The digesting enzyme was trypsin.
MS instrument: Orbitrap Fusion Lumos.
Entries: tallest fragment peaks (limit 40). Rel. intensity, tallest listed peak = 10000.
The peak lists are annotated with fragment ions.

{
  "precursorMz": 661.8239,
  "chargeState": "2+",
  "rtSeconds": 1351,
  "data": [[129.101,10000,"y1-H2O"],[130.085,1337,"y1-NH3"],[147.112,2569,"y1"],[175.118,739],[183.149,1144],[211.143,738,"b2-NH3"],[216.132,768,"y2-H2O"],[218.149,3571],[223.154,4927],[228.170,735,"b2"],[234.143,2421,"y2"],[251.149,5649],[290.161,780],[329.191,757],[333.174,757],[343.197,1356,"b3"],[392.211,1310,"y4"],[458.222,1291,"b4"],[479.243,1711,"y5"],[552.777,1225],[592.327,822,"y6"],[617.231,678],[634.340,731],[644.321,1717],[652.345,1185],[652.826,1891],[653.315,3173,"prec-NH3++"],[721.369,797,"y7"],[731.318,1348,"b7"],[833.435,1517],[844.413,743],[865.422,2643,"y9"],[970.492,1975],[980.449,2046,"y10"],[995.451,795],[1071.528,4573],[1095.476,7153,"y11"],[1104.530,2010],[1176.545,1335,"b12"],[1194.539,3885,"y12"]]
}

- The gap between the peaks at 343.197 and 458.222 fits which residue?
  Difference 115.025, in line with aspartate (D) (residue mass 115.027).

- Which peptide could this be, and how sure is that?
  KVDDGSELSSASK
Assignment confidence: 0.99
Also possible: none
Probably co-isolated: HLTHAQSTLDAK/2 at m/z 661.35, with 218.15 y2 | 251.15 b2 | 333.17 y3 | 634.34 y6 | 833.44 y8 | 970.49 y9